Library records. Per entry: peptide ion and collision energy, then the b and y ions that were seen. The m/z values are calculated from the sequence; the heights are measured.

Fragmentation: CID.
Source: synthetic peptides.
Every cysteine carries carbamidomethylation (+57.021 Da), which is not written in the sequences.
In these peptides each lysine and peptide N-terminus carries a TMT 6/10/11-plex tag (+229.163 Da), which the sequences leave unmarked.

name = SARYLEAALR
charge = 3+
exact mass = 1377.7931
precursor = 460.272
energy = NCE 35
M/Z  relative abundance  assignment
175.119  22  y1
288.203  8  y2
336.706  2  y6(2+)
359.240  19  y3
388.239  5  b2
410.748  3  b5(2+)
418.237  3  y7(2+)
430.277  30  y4
475.269  5  b6(2+)
496.288  2  y8(2+)
510.787  25  b7(2+)
531.806  2  y9(2+)
544.340  6  b3
546.306  100  b8(2+)
559.320  2  y5
602.848  80  b9(2+)
707.404  6  b4
820.488  3  b5
1091.605  3  b8
$$$$

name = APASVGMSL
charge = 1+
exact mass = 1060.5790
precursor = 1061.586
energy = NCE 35
M/Z  relative abundance  assignment
301.207  6  b1
398.260  3  b2
469.297  19  b3
506.264  4  y5
556.329  43  b4
593.296  4  y6
655.398  55  b5
712.419  46  b6
761.386  100  y8
843.460  81  b7
930.492  79  b8
$$$$

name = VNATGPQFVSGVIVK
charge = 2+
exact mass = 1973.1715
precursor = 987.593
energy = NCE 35
M/Z  relative abundance  assignment
329.239  16  b1
376.276  61  y1
443.282  37  b2
475.344  52  y2
514.319  46  b3
588.428  59  y3
603.376  1  y9(2+)
615.366  60  b4
651.903  1  y10(2+)
672.388  53  b5
680.414  2  y11(2+)
687.497  11  y4
744.518  36  y5
769.441  5  b6
823.477  2  y14(2+)
831.550  100  y6
897.499  35  b7
930.619  41  y7
1044.568  44  b8
1077.687  29  y8
1143.636  65  b9
1205.745  4  y9
1230.668  22  b10
1287.689  14  b11
1302.798  62  y10
1359.820  76  y11
1386.758  50  b12
1460.867  45  y12
1499.842  46  b13
1531.905  17  y13
1598.910  57  b14
1645.948  37  y14
$$$$

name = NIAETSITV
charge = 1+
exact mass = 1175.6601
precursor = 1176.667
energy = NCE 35
M/Z  relative abundance  assignment
344.213  4  b1
457.297  18  b2
528.334  14  b3
657.377  36  b4
758.425  38  b5
833.461  2  y8
845.457  58  b6
958.541  96  b7
1059.588  100  b8
$$$$

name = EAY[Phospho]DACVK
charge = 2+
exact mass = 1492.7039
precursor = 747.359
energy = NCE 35
M/Z  relative abundance  assignment
359.213  14  b1
376.276  27  y1
430.250  6  b2
475.344  14  y2
635.375  10  y3
673.280  6  b3
706.412  100  y4
788.307  70  b4
821.439  6  y5
859.344  9  b5
1019.374  11  b6
1064.469  5  y6
1118.443  16  b7
1135.506  18  y7
$$$$

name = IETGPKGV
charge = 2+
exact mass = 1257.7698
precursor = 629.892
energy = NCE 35
M/Z  relative abundance  assignment
343.254  41  b1
394.247  2  y6(2+)
458.769  8  y7(2+)
472.297  89  b2
532.366  53  y3
542.842  73  b6(2+)
571.353  96  b7(2+)
573.345  55  b3
686.440  64  y5
727.419  7  b5
787.488  100  y6
916.530  76  y7
1084.677  12  b6
$$$$

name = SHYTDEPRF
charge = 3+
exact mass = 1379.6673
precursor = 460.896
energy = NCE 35
M/Z  relative abundance  assignment
166.086  10  y1
227.634  14  b2(2+)
309.166  26  b3(2+)
317.202  6  b1
322.187  4  y2
332.158  6  y5(2+)
359.690  58  b4(2+)
382.682  13  y6(2+)
417.203  62  b5(2+)
419.240  91  y3
454.261  100  b2
481.724  75  b6(2+)
530.251  7  b7(2+)
532.743  4  y8(2+)
548.283  29  y4
608.301  16  b8(2+)
617.324  19  b3
663.310  61  y5
718.372  3  b4
764.357  54  y6
927.421  6  y7
$$$$

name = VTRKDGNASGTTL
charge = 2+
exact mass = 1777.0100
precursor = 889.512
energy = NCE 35
M/Z  relative abundance  assignment
329.239  1  b1
334.197  2  y3
391.219  1  y4
430.286  5  b2
478.251  3  y5
558.351  8  b6(2+)
586.387  17  b3
596.822  3  y10(2+)
615.372  20  b7(2+)
650.891  10  b8(2+)
663.331  3  y7
694.407  24  b9(2+)
720.352  20  y8
722.917  21  b10(2+)
725.397  13  y12(2+)
773.441  25  b11(2+)
823.965  98  b12(2+)
835.379  15  y9
1058.672  100  b5
1115.694  6  b6
1192.637  8  y10
1300.774  5  b8
1348.738  2  y11
1449.786  7  y12
1545.875  1  b11
$$$$

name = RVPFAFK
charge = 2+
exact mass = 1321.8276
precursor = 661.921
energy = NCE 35
M/Z  relative abundance  assignment
376.276  31  y1
386.271  60  b1
400.753  2  b5(2+)
419.755  2  y5(2+)
469.289  3  y6(2+)
474.287  2  b6(2+)
485.340  23  b2
523.344  20  y2
582.393  11  b3
594.381  15  y3
729.461  6  b4
741.450  6  y4
800.498  10  b5
838.502  100  y5
937.571  67  y6
947.566  24  b6
$$$$

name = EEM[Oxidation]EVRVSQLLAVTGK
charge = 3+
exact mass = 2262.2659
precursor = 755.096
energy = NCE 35
M/Z  relative abundance  assignment
376.276  50  y1
433.297  75  y2
534.345  100  y3
633.413  75  y4
704.450  100  y5
723.877  50  b10(2+)
764.333  25  b4
780.419  75  b11(2+)
815.937  100  b12(2+)
817.534  50  y6
865.471  75  b13(2+)
915.995  75  b14(2+)
944.506  25  b15(2+)
$$$$

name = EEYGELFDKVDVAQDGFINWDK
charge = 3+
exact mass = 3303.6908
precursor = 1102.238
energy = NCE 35
M/Z  relative abundance  assignment
359.213  3  b1
376.276  23  y1
488.255  9  b2
491.303  5  y2
651.319  5  b3
676.346  1  y9(2+)
677.382  7  y3
708.340  4  b4
785.414  10  b9(2+)
791.425  19  y4
834.948  12  b10(2+)
837.383  16  b5
868.446  1  y13(2+)
892.461  100  b11(2+)
904.509  11  y5
941.996  25  b12(2+)
950.467  12  b6
977.514  25  b13(2+)
1041.543  23  b14(2+)
1047.075  59  y14(2+)
1051.577  8  y6
1108.599  49  y7
1127.568  9  b16(2+)
1178.123  6  y16(2+)
1201.102  16  b17(2+)
1212.562  53  b8
1223.626  12  y8
1234.665  10  y17(2+)
1257.644  19  b18(2+)
1314.665  6  b19(2+)
1327.697  8  y19(2+)
1351.684  7  y9
1407.705  8  b20(2+)
1409.229  8  y20(2+)
1422.721  15  y10
1465.219  68  b21(2+)
1473.750  9  y21(2+)
1521.790  33  y11
1569.820  2  b9
1636.817  8  y12
1668.889  3  b10
1735.885  3  y13
1783.915  5  b11
1882.984  3  b12
1954.021  2  b13
$$$$